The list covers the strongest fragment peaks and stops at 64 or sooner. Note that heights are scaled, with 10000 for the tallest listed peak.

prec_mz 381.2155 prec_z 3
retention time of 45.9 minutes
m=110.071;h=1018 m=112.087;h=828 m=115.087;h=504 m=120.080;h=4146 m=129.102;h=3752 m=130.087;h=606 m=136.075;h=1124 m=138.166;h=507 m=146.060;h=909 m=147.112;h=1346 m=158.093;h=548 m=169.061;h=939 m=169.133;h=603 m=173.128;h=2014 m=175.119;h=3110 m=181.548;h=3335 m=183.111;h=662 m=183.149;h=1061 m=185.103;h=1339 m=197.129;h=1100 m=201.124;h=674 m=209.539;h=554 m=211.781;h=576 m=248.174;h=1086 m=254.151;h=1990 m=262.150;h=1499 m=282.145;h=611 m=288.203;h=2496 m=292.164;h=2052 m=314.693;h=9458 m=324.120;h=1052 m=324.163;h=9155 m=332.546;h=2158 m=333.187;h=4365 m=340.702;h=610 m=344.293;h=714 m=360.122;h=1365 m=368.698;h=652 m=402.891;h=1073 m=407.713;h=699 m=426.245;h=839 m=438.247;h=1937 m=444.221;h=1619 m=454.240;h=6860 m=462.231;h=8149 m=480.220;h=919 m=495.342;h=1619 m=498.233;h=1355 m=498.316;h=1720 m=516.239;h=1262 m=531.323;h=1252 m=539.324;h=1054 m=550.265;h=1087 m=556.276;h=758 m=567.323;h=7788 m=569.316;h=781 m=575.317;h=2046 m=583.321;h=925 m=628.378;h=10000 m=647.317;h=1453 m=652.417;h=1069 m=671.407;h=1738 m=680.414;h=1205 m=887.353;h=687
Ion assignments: 175.119 is y(1)+ +R, 262.150 is y(2)+ +S, 333.187 is y(3)+ +A, 462.231 is y(4)+ +E, 575.317 is y(5)+ +L, 454.240 is b(4)+, 567.323 is b(5)+ +L, 680.414 is b(6)+ +L, 158.093 is y(1)-NH3+, 444.221 is y(4)-H2O+, 426.245 is a(4)+, 652.417 is a(6)+, 112.087 is imm. R-NH3
Peptide candidates:
* RPAELLEASR, 99%
Chemical formula: C48H84N16O16; Calculated mass: 1140.6251 Da; Explained intensity: 31%; Backbone bonds with an ion: 6 of 9; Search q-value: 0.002; From protein: Ribosomal oxygenase 1 (Riox1, Q9JJF3); Position in protein: 83-92; Organism: Mus musculus

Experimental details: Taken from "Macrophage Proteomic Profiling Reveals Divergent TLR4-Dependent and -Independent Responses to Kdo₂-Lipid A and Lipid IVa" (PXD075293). The specimen is from Mus musculus. Immortalized mouse bone-marrow-derived macrophages were stimulated with hexa-acylated Kdo2-lipid A or tetra-acylated lipid IVa extracellularly, by transfection, or by Pam3CSK4 priming followed by transfection (non-canonical inflammasome stimulation), and profiled by label-free proteomics. These runs are a pilot comparing acyloxyacyl hydrolase (AOAH) knockout and wild-type macrophages under double stimulation with Kdo2-lipid A. Urea lysis, TCEP reduction, iodoacetamide alkylation, overnight trypsin digestion, C18 ZipTip desalting; nano-LC C18 50 cm column, 190 min gradient, Orbitrap Fusion Eclipse, positive mode, data-dependent HCD, label-free. Sample conditions: strain: immortalized bone-marrow-derived macrophages (iBMDM); material: cells; genotype: wild type; treatment: Pam3CSK4 priming then transfected Kdo2-lipid A (double stimulation); time: 6 h priming then 24 h transfection. Proteins were proteolysed with trypsin. Ions fragmented via HCD.